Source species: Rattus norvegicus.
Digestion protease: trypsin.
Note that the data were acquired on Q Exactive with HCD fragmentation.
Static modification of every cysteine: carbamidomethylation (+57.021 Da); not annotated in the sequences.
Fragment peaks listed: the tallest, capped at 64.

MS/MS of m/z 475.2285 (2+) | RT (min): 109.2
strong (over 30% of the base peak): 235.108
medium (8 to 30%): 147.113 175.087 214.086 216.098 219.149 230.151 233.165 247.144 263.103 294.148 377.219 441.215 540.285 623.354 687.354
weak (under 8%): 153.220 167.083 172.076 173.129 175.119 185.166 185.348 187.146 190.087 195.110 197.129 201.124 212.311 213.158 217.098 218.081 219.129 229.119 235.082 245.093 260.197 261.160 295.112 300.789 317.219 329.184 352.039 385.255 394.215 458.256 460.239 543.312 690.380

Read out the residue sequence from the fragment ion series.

The precursor sits at m/z 475.2285 with charge 2+, so the neutral mass is 948.442 Da.

y-ion series, C-terminus onward, starting at 19.018 (water plus a proton):
y1 147.113: +128.095 = K
y2 294.148: +147.035 = M(+15.99)
y3 441.215: +147.067 = F
y4 540.285: +99.070 = V
y5 687.354: +147.069 = F
Gap from the last y ion to MH+: 262.10 = a gap that fits D + F, or M + M (order open)

Partial sequence: <gap 262.10>FVFM[Oxidation]K.

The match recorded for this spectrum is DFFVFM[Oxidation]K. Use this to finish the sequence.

DF weighs 262.095, for the gap of 262.10.
The peptide's calculated mass is 948.442 Da.

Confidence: very high
Peak annotations:
235.108 a2
441.215 y3
263.103 b2
623.354 y5-CH4SO
687.354 y5
294.148 y2
377.219 y3-CH4SO
147.113 y1
219.149 internal FV-CO
540.285 y4
230.151 y2-CH4SO
247.144 internal FV
295.112 internal FM[Oxidation]
394.215 internal FFV
245.093 b2-H2O